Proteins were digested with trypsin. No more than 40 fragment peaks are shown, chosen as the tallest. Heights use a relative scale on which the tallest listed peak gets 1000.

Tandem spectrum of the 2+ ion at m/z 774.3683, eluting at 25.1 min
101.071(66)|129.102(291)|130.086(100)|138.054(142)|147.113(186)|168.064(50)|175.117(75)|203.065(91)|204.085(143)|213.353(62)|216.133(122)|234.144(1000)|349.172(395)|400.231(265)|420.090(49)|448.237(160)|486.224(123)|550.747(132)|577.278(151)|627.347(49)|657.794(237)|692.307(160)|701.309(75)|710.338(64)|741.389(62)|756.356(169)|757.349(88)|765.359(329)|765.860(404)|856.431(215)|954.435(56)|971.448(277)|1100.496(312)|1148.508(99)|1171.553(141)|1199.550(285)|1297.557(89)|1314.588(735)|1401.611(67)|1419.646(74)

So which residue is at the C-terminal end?
Lysine, K.

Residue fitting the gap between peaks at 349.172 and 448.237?
The separation is 99.065, consistent with valine (V) at residue mass 99.068.

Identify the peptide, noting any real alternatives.
RKDNLNDDEVDSK 99%

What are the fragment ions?
129.102,y1-H2O
130.086,y1-NH3
147.113,y1
203.065,int(DS)
216.133,y2-H2O
234.144,y2
349.172,y3
400.231,b3
448.237,y4
486.224,b8++
550.747,b9++
577.278,y5
627.347,b5
657.794,b11++
692.307,y6
701.309,b12++
741.389,b6
765.359,parent-H2O++
765.860,parent-NH3++
856.431,b7
954.435,b8-NH3
971.448,b8
1100.496,b9
1148.508,y10
1199.550,b10
1297.557,b11-NH3
1314.588,b11
1401.611,b12

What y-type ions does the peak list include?
y1, y2, y3, y4, y5, y6 and y10.

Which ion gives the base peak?
Peak m/z 234.144 -> y2: the last 2 residues (SK), charge 1+.